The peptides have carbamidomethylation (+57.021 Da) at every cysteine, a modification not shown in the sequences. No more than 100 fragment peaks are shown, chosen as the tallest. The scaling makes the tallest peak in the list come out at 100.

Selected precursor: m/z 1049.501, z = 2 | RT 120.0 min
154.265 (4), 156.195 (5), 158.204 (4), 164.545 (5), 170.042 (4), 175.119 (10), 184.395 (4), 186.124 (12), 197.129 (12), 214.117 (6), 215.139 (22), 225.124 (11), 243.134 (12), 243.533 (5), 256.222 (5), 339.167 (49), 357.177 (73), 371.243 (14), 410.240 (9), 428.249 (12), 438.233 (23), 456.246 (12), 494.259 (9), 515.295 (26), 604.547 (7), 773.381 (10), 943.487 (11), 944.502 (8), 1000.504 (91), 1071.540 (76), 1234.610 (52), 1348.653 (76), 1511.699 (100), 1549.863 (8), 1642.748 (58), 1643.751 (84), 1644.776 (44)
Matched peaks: 175.12 y1 +R | 371.24 y3 +PV | 515.30 y5 +GS | 773.38 y7 +EE | 943.49 y9 +GI | 1000.50 y10 +G | 1071.54 y11 +A | 1234.61 y12 +Y | 1348.65 y13 +N | 1511.70 y14 +Y | 1642.75 y15 +M | 243.13 b2 +EL | 357.18 b3 +N | 456.25 b4 +V | 225.12 b2-H2O | 339.17 b3-H2O | 438.23 b4-H2O | 215.14 a2 | 428.25 a4 | 186.12 internal NV-CO | 197.13 internal PV | 214.12 internal NV | 1643.75 y15 isotope
Peptide matches: {"ELNVMYNYAGGIEEGSPVR": 0.99}
PTMs: none; Bonds covered: 13 of 18; Measured neutral mass: 2096.987 Da

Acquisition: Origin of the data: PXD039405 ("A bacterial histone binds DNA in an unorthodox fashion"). Sample conditions: organism: Bdellovibrio bacteriovorus; material: cells; extract: whole cell extract; method: Q Exactive, HCD, 120 min gradient. The proteins had been digested by trypsin. These are HCD spectra.